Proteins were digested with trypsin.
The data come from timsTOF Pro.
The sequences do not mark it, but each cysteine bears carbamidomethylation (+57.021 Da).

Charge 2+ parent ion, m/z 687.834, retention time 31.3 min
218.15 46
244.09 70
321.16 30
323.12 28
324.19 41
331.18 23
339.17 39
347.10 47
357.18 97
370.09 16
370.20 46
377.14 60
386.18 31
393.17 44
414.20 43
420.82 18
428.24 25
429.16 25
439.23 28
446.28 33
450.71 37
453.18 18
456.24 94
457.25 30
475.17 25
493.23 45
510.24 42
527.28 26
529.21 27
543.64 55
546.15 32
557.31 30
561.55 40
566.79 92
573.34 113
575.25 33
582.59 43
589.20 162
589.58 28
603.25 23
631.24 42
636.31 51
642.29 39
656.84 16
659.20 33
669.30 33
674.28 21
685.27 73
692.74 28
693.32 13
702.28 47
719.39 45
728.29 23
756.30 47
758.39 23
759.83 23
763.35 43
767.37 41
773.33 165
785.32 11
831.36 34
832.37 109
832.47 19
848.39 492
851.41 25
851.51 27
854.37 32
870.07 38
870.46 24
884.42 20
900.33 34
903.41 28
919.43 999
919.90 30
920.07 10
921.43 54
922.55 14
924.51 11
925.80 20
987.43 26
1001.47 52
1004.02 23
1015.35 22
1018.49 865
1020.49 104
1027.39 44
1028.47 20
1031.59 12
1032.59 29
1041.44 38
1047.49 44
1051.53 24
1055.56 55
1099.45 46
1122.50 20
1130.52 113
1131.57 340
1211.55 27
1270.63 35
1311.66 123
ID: NELVACDQNLAK [confident, 99%]
Theoretical neutral mass: 1373.6609 Da; Matched intensity: 51%; Backbone bonds with an ion: 6 of 11; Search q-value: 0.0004; Measured neutral mass: 1373.653 Da
Interpreted peaks: y2 at 218.15; b2 at 244.09; b3-H2O at 339.17; b3 at 357.18; y4-NH3 at 428.24; b4-NH3 at 439.23; b4 at 456.24; b5 at 527.28; y5 at 573.34; b6-H2O at 669.30; b7-NH3 at 785.32; y7-NH3 at 831.36; y7 at 848.39; y8 at 919.43; y9-NH3 at 1001.47; y9 at 1018.49; y10 at 1131.57; b11-NH3 at 1211.55